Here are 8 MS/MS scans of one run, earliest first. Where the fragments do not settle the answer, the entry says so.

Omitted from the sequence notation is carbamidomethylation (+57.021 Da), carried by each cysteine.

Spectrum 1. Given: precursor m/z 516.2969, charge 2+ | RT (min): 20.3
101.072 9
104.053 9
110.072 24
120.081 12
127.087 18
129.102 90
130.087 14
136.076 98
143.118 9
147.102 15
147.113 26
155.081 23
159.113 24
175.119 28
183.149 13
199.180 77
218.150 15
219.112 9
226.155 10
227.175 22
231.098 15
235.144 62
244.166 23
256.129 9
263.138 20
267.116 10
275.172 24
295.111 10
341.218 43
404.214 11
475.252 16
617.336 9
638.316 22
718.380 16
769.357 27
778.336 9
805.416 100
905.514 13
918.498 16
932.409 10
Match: ILSTTNINR
ID confidence: very likely, 95%
Fragment assignments:
175.12	y1
199.18	a2
227.18	b2
617.34	y5
718.38	y6
805.42	y7
918.50	y8
Likely also present: VYMYAEGAK [z=2] - y1 147.11, y2 218.15, b2 263.14, y3 275.17, y4 404.21, y5 475.25, y6 638.32, y7 769.36

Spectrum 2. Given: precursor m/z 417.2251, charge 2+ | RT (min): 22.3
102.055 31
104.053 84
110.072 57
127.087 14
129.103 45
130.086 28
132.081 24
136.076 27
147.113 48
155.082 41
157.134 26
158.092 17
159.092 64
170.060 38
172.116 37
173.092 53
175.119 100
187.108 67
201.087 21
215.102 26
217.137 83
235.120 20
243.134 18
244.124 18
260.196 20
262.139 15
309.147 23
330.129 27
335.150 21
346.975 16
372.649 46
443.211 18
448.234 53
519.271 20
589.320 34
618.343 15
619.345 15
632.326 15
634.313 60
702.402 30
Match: MLEEAIK
ID confidence: likely, 80%
Fragment assignments:
102.06	imm(E)
104.05	imm(M)
129.10	y1-18
130.09	y1-17
147.11	y1
217.14	a2
260.20	y2
330.13	EEA internal
443.21	LEEA internal
589.32	y5
702.40	y6

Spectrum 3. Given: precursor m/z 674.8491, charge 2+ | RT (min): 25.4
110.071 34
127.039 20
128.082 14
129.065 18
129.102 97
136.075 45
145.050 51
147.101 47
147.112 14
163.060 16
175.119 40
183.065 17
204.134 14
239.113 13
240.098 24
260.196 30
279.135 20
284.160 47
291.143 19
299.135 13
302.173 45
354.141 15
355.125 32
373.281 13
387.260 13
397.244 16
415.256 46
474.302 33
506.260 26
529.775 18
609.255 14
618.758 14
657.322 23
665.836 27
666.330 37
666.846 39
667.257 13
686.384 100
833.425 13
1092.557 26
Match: QQDYKPDVLSR
ID confidence: very likely, 85%
Fragment assignments:
136.08	imm(Y)
175.12	y1
239.11	b2-18
240.10	b2-17
354.14	b3-18
355.13	b3-17
474.30	y4
665.84	p-18^2
666.33	p-17^2
686.38	y6
1092.56	y9

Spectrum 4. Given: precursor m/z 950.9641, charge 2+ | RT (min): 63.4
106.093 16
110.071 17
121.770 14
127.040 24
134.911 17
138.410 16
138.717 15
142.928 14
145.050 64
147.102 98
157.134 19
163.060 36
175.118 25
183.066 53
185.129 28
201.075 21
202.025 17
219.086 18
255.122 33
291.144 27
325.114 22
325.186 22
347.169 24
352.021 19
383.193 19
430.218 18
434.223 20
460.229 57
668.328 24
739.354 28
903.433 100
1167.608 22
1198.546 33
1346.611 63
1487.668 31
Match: LAASATTSASDSVAAYEASK
ID confidence: very likely, 90%
Fragment assignments:
157.13	a2
185.13	b2
325.19	b4-18
434.22	y4
668.33	y6
739.35	y7
1198.55	y12
1487.67	y15

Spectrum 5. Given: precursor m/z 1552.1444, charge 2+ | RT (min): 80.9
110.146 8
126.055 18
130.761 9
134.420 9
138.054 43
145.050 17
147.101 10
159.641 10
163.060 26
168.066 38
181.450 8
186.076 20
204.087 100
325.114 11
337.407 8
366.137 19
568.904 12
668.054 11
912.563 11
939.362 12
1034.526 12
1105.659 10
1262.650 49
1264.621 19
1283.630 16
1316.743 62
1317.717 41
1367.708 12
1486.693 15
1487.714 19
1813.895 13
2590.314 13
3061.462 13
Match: no peptide assigned

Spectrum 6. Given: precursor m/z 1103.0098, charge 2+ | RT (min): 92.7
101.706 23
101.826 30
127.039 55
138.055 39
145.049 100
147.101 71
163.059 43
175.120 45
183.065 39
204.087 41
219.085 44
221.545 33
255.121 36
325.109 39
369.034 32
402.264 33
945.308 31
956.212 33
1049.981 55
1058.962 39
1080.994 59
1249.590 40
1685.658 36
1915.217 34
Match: unknown

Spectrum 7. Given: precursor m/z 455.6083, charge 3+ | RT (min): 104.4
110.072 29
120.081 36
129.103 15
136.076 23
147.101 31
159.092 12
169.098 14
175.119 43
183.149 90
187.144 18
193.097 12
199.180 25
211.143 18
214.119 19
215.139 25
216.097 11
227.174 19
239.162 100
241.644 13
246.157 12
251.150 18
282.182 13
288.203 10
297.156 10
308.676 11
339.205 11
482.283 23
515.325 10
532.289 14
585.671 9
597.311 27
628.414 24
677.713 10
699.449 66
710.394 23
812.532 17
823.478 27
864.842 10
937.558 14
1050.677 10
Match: not identified

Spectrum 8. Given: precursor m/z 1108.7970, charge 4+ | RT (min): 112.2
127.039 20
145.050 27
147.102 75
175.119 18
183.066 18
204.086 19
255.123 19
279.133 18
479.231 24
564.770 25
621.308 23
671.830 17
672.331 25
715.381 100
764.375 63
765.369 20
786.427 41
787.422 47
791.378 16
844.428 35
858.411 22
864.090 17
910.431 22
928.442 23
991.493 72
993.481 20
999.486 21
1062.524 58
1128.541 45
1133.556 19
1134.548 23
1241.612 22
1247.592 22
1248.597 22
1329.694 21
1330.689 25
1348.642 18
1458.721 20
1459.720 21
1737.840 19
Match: no peptide assigned

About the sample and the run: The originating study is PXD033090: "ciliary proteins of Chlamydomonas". Sample species: Chlamydomonas reinhardtii. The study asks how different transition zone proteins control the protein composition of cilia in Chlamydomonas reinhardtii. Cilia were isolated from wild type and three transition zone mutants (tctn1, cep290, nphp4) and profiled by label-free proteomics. The sample: strain: 21gr (CC-1690, mt+); genotype: wild type; material: cilia. The peptides result from digestion with trypsin. The spectra come from Q Exactive HF, and fragmentation was by HCD.